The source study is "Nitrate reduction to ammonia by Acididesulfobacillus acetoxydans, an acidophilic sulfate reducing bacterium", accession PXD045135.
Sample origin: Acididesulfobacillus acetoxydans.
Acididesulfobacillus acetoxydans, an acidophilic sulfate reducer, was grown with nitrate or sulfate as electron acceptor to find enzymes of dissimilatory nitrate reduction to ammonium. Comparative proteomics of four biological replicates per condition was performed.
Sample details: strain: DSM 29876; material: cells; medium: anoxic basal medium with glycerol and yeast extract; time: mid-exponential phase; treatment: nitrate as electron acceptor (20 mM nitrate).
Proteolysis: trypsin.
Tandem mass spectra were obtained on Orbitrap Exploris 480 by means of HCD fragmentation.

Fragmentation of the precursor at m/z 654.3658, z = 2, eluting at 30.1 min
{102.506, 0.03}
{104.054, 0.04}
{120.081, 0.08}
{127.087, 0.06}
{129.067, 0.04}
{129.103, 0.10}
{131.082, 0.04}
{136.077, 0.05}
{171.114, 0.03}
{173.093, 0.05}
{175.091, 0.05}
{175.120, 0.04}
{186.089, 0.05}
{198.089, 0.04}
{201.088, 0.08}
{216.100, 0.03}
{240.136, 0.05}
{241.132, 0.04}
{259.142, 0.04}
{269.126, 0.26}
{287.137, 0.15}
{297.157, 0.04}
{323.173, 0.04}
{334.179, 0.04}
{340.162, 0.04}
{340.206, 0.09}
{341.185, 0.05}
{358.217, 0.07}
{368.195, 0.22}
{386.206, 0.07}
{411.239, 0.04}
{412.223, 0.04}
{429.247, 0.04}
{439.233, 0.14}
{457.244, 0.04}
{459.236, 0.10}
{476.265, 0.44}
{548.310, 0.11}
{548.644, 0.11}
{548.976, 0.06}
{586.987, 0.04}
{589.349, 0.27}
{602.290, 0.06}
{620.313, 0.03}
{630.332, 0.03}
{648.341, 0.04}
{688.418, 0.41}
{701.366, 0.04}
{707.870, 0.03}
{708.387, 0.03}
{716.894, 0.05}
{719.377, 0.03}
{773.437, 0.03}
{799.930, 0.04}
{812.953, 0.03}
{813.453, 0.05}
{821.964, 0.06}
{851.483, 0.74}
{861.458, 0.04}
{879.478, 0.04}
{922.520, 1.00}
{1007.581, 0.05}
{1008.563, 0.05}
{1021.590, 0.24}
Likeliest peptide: AGGTVAYVIPGFR
How sure: almost certain, 99%
Molecular formula: C61H94N16O16
Calculated mass: 1306.7034 Da
Share of listed intensity explained: 71%
Protein's organism: Acididesulfobacillus acetoxydans
Precursor neutral mass: 1306.717 Da
Fragment ions: 175.120 is y1, 476.265 is y4, 589.349 is y5, 688.418 is y6, 851.483 is y7, 922.520 is y8, 1021.590 is y9, 129.067 is b2, 186.089 is b3, 287.137 is b4, 386.206 is b5, 457.244 is b6, 620.313 is b7, 719.377 is b8, 459.236 is y4-17, 269.126 is b4-18, 368.195 is b5-18, 439.233 is b6-18, 701.366 is b8-18, 259.142 is a4, 429.247 is a6, 171.114 is int(VA), 198.089 is int(GGT-18), 216.100 is int(GGT), 334.179 is int(VAY), 120.081 is imm F, 136.077 is imm Y